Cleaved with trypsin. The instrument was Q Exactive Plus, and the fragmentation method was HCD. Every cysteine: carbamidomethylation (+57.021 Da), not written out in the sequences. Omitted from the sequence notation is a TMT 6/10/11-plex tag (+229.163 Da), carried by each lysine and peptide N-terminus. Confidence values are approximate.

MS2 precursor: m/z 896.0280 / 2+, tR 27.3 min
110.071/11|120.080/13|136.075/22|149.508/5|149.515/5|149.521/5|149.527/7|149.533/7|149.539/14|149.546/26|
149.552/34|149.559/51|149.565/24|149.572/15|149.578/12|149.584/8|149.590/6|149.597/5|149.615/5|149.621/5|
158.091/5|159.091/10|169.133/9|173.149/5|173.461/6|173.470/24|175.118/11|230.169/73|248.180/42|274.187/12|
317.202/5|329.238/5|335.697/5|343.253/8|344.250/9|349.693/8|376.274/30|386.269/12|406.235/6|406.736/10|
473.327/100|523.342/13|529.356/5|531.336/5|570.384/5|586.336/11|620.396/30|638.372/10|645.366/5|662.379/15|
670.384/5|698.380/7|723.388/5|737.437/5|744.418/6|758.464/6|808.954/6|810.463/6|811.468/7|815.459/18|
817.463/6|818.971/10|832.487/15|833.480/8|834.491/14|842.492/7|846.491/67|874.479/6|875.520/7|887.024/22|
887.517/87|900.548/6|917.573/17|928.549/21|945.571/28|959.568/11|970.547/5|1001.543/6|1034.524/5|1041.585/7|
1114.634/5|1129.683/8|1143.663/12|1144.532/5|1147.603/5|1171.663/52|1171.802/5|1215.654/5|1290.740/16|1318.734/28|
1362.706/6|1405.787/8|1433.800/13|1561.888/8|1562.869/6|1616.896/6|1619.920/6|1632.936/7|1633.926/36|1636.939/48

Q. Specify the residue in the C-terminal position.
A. It is lysine (K).

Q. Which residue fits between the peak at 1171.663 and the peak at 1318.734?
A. A difference of 147.071 is observed; it matches phenylalanine (F), residue mass 147.068.

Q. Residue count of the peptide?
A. A total of 11 residues.

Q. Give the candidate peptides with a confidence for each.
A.
1. RFEVALPEFPK (0.99)

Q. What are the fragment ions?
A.
m/z 120.080: imm. F
m/z 230.169: cleaved tag
m/z 376.274: y(1)
m/z 386.269: b(1)
m/z 473.327: y(2)
m/z 586.336: b(8)(2+)
m/z 620.396: y(3)
m/z 662.379: b(3)
m/z 744.418: b(4)-17
m/z 815.459: b(5)-17
m/z 832.487: b(5)
m/z 846.491: y(5)
m/z 887.024: precursor-18(2+)
m/z 887.517: precursor-17(2+)
m/z 917.573: a(6)
m/z 928.549: b(6)-17
m/z 945.571: b(6)
m/z 959.568: y(6)
m/z 1129.683: y(8)
m/z 1143.663: a(8)
m/z 1171.663: b(8)
m/z 1290.740: a(9)
m/z 1318.734: b(9)
m/z 1405.787: y(10)

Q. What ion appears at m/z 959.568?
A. It is y(6) at m/z 959.568: the last 6 residues (LPEFPK), charge 1+.